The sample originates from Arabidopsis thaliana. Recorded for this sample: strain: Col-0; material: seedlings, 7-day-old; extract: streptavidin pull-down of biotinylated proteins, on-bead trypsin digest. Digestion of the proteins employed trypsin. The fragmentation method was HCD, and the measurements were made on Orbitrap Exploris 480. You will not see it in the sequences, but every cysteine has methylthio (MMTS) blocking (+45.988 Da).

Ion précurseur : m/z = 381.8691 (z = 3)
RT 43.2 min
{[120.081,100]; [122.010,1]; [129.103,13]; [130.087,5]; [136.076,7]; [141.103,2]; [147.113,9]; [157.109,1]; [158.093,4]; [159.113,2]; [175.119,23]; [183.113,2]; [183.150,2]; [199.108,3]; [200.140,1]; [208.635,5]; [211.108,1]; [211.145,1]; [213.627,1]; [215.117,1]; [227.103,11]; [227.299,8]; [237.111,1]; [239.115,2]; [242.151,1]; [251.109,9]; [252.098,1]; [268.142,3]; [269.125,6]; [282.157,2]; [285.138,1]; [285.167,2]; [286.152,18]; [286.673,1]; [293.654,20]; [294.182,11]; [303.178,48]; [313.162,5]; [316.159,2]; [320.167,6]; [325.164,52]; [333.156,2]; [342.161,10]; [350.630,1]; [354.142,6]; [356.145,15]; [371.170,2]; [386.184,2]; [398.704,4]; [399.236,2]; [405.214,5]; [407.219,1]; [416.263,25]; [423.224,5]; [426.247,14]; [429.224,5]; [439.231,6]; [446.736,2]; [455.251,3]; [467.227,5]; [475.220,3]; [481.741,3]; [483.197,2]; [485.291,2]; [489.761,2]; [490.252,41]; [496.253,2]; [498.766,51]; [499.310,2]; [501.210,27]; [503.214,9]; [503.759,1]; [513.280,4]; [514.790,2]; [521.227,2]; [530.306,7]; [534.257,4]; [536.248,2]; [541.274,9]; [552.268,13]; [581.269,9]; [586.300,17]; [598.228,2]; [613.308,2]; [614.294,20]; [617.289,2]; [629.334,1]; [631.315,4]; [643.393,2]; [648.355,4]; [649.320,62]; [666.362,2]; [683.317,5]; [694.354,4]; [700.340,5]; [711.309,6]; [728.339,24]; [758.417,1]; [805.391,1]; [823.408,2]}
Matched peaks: y1 +R at 175.119 | y3 +GA at 303.178 | y4 +L at 416.263 | y4(2+) at 208.635 | y5 +N at 530.306 | y7 +VE at 758.417 | b3 +WQA at 386.184 | b5 +VE at 614.294 | b6 +N at 728.339 | y1-H2O at 157.109 | y1-NH3 at 158.093 | y3-H2O at 285.167 | y3-NH3 at 286.152 | y4-NH3 at 399.236 | y5-NH3 at 513.280 | b6-NH3 at 711.309 | b7-H2O at 823.408 | a5 at 586.300 | a6 at 700.340 | int. LGA at 242.151
Putative IDs:
* WQAVENLGAR (95%)
PTMs: none; Molecular formula: C50H78N16O15; Calculated monoisotopic mass: 1142.5833 Da; Precursor mass error: +1.9 ppm; Intensity explained: 25%; Backbone bonds with an ion: 5 of 9; Taxon: Arabidopsis thaliana; Stretches of unproven order: W1-A3, V4-E5, G8-A9